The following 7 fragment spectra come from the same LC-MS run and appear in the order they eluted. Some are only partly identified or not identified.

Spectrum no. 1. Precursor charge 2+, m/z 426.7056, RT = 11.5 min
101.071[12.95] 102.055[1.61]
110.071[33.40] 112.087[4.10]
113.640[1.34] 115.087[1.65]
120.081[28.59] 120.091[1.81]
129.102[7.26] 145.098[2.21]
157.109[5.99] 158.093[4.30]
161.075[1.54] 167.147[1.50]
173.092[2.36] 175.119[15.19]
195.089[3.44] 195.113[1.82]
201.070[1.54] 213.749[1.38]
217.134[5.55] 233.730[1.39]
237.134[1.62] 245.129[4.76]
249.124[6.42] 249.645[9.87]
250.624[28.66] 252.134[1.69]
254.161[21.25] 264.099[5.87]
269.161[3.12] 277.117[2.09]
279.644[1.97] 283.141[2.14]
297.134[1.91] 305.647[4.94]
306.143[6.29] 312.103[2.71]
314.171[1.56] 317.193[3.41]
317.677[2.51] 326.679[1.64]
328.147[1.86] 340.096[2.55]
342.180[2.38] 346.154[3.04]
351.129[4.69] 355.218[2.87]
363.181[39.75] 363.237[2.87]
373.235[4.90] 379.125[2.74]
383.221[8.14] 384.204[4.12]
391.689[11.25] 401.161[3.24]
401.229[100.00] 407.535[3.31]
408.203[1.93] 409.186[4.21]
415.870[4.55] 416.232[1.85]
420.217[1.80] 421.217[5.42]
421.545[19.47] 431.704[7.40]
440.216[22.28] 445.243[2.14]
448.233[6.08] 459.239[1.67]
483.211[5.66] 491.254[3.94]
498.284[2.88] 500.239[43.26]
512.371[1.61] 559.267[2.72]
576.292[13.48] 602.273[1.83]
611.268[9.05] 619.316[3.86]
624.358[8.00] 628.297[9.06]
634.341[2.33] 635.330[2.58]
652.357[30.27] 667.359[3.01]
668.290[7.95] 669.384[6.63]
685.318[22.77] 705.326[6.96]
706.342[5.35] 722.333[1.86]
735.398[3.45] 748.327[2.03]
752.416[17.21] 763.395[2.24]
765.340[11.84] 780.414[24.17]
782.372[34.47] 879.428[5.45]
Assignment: FEQMAAR (confidence 90%)
Modifications: none
Formula: C36H57N11O11S
From protein: Alanine racemase (Amuc_2011, B2UP50)
Matched peaks: {"175.119": "y1", "317.193": "y3", "448.233": "y4", "576.292": "y5", "277.117": "b2", "157.109": "y1-H2O", "158.093": "y1-NH3", "559.267": "y5-NH3", "249.124": "a2", "101.071": "Q immonium", "102.055": "E immonium", "112.087": "R-NH3 immonium", "120.081": "F immonium"}
Probable second peptide in the scan: RPFPPGQHGMR/3 at m/z 427.22, with b2 254.161, y3 363.181, b3 401.229, b4 498.284, y4 500.239, y5 628.297, b6 652.357, y6 685.318, b7 780.414, y7 782.372, y8 879.428

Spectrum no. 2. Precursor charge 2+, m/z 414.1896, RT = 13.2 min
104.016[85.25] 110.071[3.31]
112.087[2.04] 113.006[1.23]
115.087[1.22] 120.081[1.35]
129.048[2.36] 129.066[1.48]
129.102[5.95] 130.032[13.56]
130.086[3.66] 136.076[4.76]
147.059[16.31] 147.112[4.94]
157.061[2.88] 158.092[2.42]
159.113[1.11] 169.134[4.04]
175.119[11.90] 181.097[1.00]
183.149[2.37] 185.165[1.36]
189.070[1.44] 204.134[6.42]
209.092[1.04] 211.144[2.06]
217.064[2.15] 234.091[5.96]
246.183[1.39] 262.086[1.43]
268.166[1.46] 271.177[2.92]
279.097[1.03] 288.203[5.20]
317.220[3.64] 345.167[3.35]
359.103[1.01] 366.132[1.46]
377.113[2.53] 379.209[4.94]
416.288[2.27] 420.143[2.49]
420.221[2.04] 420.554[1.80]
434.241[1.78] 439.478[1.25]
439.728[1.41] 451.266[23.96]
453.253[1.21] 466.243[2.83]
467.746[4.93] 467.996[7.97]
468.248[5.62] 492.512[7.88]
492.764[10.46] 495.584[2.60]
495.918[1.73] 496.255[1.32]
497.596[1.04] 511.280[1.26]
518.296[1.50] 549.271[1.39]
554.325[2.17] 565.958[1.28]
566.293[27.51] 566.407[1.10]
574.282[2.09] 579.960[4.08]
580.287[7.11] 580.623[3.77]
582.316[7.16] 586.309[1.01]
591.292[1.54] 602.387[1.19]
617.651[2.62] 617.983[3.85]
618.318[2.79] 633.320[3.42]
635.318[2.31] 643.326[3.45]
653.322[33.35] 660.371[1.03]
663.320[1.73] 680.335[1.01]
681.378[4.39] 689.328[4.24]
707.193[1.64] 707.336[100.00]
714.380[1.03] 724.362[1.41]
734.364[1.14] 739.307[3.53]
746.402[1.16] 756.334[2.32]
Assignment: CTVYDAR (confidence 65%)
Matched peaks: {"175.119": "y1", "724.362": "y6", "158.092": "y1-NH3", "707.336": "y6-NH3", "112.087": "R-NH3 immonium", "136.076": "Y immonium"}

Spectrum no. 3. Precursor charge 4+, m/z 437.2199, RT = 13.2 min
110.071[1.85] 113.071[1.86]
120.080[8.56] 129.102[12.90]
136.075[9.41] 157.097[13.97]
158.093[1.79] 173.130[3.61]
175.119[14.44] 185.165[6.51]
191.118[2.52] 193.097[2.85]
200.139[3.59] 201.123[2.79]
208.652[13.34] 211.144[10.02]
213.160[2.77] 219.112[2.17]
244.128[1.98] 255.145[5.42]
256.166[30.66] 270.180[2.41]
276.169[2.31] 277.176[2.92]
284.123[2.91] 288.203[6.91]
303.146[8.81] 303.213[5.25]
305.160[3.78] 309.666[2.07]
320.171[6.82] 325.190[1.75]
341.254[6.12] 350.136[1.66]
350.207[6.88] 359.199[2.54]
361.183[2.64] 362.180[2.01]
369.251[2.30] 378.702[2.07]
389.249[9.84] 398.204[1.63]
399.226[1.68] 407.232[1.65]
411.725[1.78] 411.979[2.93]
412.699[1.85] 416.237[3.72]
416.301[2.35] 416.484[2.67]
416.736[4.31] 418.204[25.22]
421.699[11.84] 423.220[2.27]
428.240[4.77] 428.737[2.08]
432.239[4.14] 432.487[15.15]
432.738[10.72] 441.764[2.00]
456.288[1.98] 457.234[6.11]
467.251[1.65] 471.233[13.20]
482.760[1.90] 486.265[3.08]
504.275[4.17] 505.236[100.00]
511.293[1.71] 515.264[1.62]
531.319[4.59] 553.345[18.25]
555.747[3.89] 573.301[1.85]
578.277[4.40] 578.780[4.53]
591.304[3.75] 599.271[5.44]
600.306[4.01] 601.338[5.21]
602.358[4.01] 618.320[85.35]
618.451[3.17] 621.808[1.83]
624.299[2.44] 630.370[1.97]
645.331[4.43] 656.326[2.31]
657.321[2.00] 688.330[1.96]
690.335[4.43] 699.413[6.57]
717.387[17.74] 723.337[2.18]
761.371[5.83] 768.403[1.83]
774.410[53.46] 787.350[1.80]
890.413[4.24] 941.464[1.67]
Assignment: FASHRNEVVDSDTLR (confidence 90%)
Modifications: none
Formula: C73H116N24O26
From protein: Methylmalonyl-CoA carboxytransferase (Amuc_2034, B2UP73)
Matched peaks: {"175.119": "y1", "288.203": "y2", "389.249": "y3", "504.275": "y4", "591.304": "y5", "219.112": "b2", "421.699": "b7²⁺", "941.464": "b8", "471.233": "b8²⁺", "578.277": "b10²⁺", "621.808": "b11²⁺", "158.093": "y1-NH3", "486.265": "y4-H2O", "244.128": "y4-NH3²⁺", "573.301": "y5-H2O", "688.330": "y6-H2O", "412.699": "b7-H2O²⁺", "191.118": "a2", "110.071": "H immonium", "120.080": "F immonium", "578.780": "b10²⁺+i"}
Probable second peptide in the scan: VGVLSGGER/2 at m/z 437.24, with b2 157.097, b3 256.166, y3 361.183, b4 369.251, y4 418.204, y5 505.236, y6 618.320, y7 717.387, y8 774.410

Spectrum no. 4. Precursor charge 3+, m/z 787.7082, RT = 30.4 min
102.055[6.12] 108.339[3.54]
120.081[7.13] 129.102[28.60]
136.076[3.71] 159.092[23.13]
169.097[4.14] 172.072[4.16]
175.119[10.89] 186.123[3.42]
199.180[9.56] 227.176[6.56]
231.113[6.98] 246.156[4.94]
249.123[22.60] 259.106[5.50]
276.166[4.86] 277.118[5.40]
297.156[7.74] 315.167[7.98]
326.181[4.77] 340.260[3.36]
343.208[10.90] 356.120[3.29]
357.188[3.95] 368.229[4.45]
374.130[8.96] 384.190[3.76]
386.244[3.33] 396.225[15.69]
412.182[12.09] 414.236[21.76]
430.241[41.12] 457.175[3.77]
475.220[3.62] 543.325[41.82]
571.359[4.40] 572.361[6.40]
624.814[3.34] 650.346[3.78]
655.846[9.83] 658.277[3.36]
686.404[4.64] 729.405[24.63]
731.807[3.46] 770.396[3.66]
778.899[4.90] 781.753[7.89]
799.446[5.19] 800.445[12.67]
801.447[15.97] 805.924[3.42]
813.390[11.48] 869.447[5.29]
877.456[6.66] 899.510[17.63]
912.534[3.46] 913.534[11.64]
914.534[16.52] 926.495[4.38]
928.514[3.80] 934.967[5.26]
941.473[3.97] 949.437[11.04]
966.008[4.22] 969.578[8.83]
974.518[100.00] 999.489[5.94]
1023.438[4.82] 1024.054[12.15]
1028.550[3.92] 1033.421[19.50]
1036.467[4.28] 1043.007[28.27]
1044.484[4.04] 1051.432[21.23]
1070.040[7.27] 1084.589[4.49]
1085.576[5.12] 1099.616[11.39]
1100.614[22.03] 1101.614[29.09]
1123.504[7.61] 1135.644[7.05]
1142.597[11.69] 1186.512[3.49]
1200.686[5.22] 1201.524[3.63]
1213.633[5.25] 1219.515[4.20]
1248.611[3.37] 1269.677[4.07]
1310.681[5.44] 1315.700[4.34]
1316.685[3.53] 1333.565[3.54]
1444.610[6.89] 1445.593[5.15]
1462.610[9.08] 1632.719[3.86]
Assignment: EFSEDERSAPAGGELGWISPAR (confidence 99%)
Modifications: none
Formula: C102H153N29O36
From protein: PpiC-type peptidyl-prolyl cis-trans isomerase (Amuc_0167, B2ULW7)
Matched peaks: {"175.119": "y1", "246.156": "y2", "343.208": "y3", "430.241": "y4", "543.325": "y5", "729.405": "y6", "899.510": "y8", "1028.550": "y9", "1085.576": "y10", "1142.597": "y11", "1213.633": "y12", "1310.681": "y13", "655.846": "y13²⁺", "877.456": "y17²⁺", "934.967": "y18²⁺", "999.489": "y19²⁺", "1043.007": "y20²⁺", "277.118": "b2", "1051.432": "b9", "1219.515": "b11", "1333.565": "b13", "1462.610": "b14", "731.807": "b14²⁺", "1632.719": "b16", "326.181": "y3-NH3", "259.106": "b2-H2O", "1033.421": "b9-H2O", "658.277": "b13-H2O²⁺", "1444.610": "b14-H2O", "1445.593": "b14-NH3", "102.055": "a1", "249.123": "a2", "1023.438": "a9", "169.097": "int(AP)", "297.156": "int(APAG)", "412.182": "int(PAGGE)", "120.081": "F immonium", "159.092": "W immonium"}

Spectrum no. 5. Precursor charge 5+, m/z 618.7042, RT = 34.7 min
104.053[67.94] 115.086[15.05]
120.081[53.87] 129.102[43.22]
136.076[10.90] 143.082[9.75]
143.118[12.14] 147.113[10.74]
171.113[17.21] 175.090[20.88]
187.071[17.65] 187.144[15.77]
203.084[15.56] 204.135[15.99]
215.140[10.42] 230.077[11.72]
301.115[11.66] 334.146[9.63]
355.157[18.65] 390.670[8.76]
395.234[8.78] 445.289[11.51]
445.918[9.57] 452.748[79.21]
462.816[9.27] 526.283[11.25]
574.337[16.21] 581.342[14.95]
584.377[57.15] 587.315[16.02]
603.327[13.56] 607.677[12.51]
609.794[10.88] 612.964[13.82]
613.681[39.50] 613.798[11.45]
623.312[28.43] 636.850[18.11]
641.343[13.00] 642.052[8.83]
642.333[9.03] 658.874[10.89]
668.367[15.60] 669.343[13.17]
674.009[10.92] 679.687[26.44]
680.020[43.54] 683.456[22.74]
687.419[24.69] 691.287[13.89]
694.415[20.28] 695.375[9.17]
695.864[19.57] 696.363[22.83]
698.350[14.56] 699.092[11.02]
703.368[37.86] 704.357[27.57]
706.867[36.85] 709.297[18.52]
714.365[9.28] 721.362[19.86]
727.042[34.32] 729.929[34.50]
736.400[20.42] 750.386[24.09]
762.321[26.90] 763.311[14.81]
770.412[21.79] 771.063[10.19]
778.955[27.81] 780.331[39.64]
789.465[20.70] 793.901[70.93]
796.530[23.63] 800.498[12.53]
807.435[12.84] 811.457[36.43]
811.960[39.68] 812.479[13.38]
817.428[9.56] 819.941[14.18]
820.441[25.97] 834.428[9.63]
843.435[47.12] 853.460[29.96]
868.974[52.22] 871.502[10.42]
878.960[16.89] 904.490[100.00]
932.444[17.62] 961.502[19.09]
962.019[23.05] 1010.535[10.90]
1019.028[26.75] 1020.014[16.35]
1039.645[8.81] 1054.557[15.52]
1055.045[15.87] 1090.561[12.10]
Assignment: QSTMGFGAMAADNADYAAMKEKILEAARK (confidence 99%)
Modifications: none
Formula: C131H213N37O43S3
From protein: ATPase AAA-2 domain protein (Amuc_0059, B2ULB6)
Matched peaks: {"147.113": "y1", "445.289": "y4", "574.337": "y5", "687.419": "y6", "800.498": "y7", "694.415": "y12²⁺", "729.929": "y13²⁺", "811.457": "y14²⁺", "868.974": "y15²⁺", "904.490": "y16²⁺", "603.327": "y16³⁺", "961.502": "y17²⁺", "641.343": "y17³⁺", "1019.028": "y18²⁺", "679.687": "y18³⁺", "1054.557": "y19²⁺", "703.368": "y19³⁺", "727.042": "y20³⁺", "709.297": "b7", "780.331": "b8", "129.102": "y1-H2O", "691.287": "b7-H2O", "762.321": "b8-H2O", "763.311": "b8-NH3", "301.115": "int(ADN)", "104.053": "M immonium", "120.081": "F immonium", "136.076": "Y immonium", "680.020": "y18³⁺+i", "811.960": "y14²⁺+i"}
Probable second peptide in the scan: NGKDAAFLDKLVPVALGK/3 at m/z 619.36, with y2 204.135, y6 584.377, y8 796.530, b9 932.444, y10 1039.645

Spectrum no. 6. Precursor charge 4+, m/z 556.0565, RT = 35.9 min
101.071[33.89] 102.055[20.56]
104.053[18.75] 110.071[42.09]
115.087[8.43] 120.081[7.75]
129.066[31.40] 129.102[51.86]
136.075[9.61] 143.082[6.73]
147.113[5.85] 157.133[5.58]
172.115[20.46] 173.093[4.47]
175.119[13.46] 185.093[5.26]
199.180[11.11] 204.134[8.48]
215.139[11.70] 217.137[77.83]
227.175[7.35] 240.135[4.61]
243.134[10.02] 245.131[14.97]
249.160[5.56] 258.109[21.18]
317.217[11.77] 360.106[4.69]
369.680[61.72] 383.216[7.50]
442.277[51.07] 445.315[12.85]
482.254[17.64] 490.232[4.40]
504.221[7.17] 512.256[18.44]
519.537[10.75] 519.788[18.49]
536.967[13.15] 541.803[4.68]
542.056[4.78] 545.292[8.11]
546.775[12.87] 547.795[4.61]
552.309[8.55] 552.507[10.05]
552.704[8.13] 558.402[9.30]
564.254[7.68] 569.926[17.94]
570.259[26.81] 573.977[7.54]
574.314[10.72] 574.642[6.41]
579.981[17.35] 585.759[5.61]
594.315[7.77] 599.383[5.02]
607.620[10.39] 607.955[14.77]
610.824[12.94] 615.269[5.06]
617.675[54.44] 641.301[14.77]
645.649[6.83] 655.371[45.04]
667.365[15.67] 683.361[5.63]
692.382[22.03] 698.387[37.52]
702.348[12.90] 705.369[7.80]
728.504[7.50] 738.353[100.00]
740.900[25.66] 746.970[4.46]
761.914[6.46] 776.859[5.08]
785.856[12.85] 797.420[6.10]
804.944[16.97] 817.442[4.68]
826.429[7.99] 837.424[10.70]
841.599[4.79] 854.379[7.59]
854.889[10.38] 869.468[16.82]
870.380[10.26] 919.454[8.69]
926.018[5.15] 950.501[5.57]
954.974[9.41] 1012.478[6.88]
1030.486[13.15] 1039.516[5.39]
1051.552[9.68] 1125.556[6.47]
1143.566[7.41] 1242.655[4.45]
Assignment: GAELLEKFLKEYRSDPVAR (confidence 99%)
Modifications: none
Formula: C100H161N27O30
From protein: Tetratricopeptide TPR_2 repeat protein (Amuc_0544, B2UP12)
Matched peaks: {"175.119": "y1", "442.277": "y4", "482.254": "y8²⁺", "546.775": "y9²⁺", "610.824": "y10²⁺", "667.365": "y11²⁺", "740.900": "y12²⁺", "804.944": "y13²⁺", "536.967": "y13³⁺", "869.468": "y14²⁺", "579.981": "y14³⁺", "926.018": "y15²⁺", "617.675": "y15³⁺", "655.371": "y16³⁺", "698.387": "y17³⁺", "541.803": "y18⁴⁺", "129.066": "b2", "258.109": "b3", "101.071": "a2", "102.055": "E immonium", "120.081": "F immonium", "136.075": "Y immonium", "542.056": "y18⁴⁺+i"}
Probable second peptide in the scan: MIAADEDIWKTLVPEEAHR/4 at m/z 556.78, with b2 245.131, y3 383.216, y4 512.256, y5 641.301, y6 738.353, y7 837.424, y8 950.501, y9 1051.552

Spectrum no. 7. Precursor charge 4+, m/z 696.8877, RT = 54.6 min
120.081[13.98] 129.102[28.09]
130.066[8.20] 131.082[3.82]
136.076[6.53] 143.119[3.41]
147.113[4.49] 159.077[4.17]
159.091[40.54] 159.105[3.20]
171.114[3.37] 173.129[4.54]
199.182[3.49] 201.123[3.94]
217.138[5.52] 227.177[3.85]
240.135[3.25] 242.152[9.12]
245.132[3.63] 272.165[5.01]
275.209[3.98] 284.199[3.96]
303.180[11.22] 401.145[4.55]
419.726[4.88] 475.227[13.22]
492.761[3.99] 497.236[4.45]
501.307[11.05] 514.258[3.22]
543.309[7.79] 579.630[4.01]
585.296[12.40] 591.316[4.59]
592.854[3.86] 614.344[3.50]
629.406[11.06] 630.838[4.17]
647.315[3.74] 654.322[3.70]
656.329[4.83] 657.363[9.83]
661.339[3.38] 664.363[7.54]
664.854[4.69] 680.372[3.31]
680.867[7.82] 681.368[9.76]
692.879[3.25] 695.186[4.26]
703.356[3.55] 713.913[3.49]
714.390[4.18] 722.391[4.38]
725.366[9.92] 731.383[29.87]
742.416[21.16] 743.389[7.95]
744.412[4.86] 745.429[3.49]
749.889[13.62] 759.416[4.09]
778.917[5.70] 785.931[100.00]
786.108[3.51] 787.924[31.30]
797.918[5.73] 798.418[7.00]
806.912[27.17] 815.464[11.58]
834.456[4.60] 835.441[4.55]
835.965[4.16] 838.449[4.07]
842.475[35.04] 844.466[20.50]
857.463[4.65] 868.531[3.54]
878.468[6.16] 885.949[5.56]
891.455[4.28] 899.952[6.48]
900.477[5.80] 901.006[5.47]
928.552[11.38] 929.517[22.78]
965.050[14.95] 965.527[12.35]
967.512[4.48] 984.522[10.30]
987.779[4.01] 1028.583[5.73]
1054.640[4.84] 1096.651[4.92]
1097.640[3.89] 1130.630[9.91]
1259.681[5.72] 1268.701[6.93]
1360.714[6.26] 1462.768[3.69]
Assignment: SALQNAASIAGLLLTTECVIADKPEKK (confidence 99%)
Modifications: none
Formula: C121H210N32O40S
From protein: Chaperonin GroEL (groEL, B2UKV8)
Matched peaks: {"147.113": "y1", "275.209": "y2", "501.307": "y4", "629.406": "y5", "744.412": "y6", "815.464": "y7", "928.552": "y8", "1130.630": "y10", "1259.681": "y11", "1360.714": "y12", "680.867": "y12²⁺", "731.383": "y13²⁺", "787.924": "y14²⁺", "844.466": "y15²⁺", "901.006": "y16²⁺", "929.517": "y17²⁺", "965.050": "y18²⁺", "838.449": "y24³⁺", "657.363": "y25⁴⁺", "159.077": "b2", "272.165": "b3", "514.258": "b5", "585.296": "b6", "656.329": "b7", "984.522": "b11", "129.102": "y1-H2O", "242.152": "y4-H2O²⁺", "722.391": "y13-H2O²⁺", "778.917": "y14-H2O²⁺", "835.965": "y15-NH3²⁺", "497.236": "b5-NH3", "725.366": "b8-H2O", "131.082": "a2", "284.199": "int(GLL)", "681.368": "y12²⁺+i"}

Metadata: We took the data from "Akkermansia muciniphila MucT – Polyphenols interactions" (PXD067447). Organism of origin: Akkermansia muciniphila ATCC BAA-835. The study examines how the gut bacterium Akkermansia muciniphila MucT adapts at the proteome level to dietary proanthocyanidins, with attention to iron acquisition and xenosiderophore uptake. Cultures were grown in basal medium with cranberry PACs, grape skin PACs, urolithin A or a vehicle control, in triplicate, and harvested after 12 and 21 hours. Sample details: strain: MucT (ATCC BAA-835); material: cells; medium: basal medium; treatment: vehicle control; time: 21 h. Enzyme used for proteolysis: trypsin. The instrument was Orbitrap Exploris 480, and the fragmentation method was HCD.